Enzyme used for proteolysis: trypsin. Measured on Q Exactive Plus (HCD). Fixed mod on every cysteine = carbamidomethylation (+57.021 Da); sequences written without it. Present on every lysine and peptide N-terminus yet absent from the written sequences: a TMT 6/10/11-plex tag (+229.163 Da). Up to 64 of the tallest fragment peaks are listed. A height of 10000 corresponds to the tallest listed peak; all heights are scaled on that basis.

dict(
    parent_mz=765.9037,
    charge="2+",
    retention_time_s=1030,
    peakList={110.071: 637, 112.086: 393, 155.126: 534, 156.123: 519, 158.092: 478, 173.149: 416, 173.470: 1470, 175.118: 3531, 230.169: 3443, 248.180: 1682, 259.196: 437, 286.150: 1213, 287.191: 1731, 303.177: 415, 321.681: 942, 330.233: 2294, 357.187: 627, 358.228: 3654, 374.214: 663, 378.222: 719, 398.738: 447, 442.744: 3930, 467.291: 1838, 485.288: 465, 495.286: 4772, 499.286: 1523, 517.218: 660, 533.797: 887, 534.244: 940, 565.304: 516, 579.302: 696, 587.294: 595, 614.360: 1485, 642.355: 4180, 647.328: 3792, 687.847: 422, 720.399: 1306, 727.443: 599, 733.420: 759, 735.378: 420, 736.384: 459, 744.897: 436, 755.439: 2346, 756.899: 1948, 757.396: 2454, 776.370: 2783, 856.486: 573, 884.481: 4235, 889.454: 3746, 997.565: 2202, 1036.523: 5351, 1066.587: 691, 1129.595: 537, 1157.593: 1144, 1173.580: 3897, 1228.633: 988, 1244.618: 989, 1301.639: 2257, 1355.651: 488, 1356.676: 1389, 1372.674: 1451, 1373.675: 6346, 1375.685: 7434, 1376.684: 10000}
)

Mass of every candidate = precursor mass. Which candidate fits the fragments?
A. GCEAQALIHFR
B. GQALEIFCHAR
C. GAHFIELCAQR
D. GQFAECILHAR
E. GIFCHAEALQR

Candidate C: GAHFIELCAQR.

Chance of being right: 99%
Fragment ions:
mz,ion
110.07,immonium H
112.09,immonium R-NH3
158.09,y1-NH3+
175.12,y1+
230.17,whole tag
259.20,a1+
286.15,y2-NH3+
287.19,b1+
303.18,y2+
330.23,a2+
357.19,y3-NH3+
358.23,b2+
374.21,y3+
378.22,b5++
442.74,b6++
467.29,a3+
495.29,b3+
499.29,b7++
517.22,y4-NH3+
534.24,y4+
579.30,b8++
587.29,y9++
614.36,a4+
642.36,b4+
647.33,y5+
727.44,a5+
755.44,b5+
756.90,prec-H2O++
757.40,prec-NH3++
776.37,y6+
856.49,a6+
884.48,b6+
889.45,y7+
997.57,b7+
1036.52,y8+
1129.60,a8+
1157.59,b8+
1173.58,y9+
1228.63,b9+
1244.62,y10+